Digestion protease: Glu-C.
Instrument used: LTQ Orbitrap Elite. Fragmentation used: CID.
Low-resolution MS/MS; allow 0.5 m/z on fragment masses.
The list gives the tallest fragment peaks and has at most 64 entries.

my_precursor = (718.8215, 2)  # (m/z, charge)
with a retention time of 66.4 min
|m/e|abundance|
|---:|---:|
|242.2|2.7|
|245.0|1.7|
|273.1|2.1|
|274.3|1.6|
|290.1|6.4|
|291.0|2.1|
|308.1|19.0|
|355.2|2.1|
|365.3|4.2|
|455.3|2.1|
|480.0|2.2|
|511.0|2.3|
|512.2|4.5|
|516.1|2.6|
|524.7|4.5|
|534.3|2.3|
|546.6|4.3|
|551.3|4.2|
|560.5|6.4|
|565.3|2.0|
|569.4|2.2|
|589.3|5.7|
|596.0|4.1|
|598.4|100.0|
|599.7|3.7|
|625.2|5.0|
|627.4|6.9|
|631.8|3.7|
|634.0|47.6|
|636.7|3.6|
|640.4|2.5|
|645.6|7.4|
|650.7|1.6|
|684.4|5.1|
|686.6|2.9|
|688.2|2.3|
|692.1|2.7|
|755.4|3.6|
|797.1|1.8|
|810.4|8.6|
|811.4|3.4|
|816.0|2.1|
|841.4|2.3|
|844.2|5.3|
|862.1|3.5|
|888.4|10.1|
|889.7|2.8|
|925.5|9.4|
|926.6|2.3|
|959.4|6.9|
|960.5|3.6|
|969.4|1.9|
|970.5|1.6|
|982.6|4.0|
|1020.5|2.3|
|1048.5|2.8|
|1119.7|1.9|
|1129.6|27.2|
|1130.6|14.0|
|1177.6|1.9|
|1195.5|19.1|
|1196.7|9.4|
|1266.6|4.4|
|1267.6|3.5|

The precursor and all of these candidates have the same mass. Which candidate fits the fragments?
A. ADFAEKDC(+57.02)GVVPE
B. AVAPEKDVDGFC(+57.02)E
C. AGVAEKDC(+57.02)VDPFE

B
Count of matched b and y ions: 3 for A, 18 for B and 2 for C.

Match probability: 99%
Ions assigned: 242.2 [b3] | 290.1 [y2-H2O] | 308.1 [y2] | 455.3 [y3] | 512.2 [y4] | 598.4 [y10²⁺] | 627.4 [y5] | 634.0 [y11²⁺] | 810.4 [b8] | 811.4 [b8+i] | 841.4 [y7] | 925.5 [b9] | 926.6 [b9+i] | 969.4 [y8] | 982.6 [b10] | 1129.6 [b11] | 1130.6 [b11+i] | 1195.5 [y10] | 1196.7 [y10+i] | 1266.6 [y11] | 1267.6 [y11+i]